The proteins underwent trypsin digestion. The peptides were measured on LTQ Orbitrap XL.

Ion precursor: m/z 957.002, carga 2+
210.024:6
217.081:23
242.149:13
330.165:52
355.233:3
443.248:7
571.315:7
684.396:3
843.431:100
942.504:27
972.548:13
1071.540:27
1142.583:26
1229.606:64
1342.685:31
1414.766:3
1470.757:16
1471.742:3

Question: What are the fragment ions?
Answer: 217.08: b2, 242.15: int(IQ), 330.17: b3, 355.23: int(IIQ), 443.25: b4, 571.32: b5, 684.40: b6, 843.43: y8, 942.50: y9, 1071.54: y10, 1142.58: y11, 1229.61: y12, 1342.69: y13, 1470.76: y14

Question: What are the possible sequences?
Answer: SEIIQLSAEVPSELGGQR
Confidence: 99%
Alternative assignments: nothing close

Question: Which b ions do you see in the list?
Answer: b2, b3, b4, b5 and b6.

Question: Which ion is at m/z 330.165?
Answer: m/z 330.165: b3, the first 3 residues (SEI), charge 1+.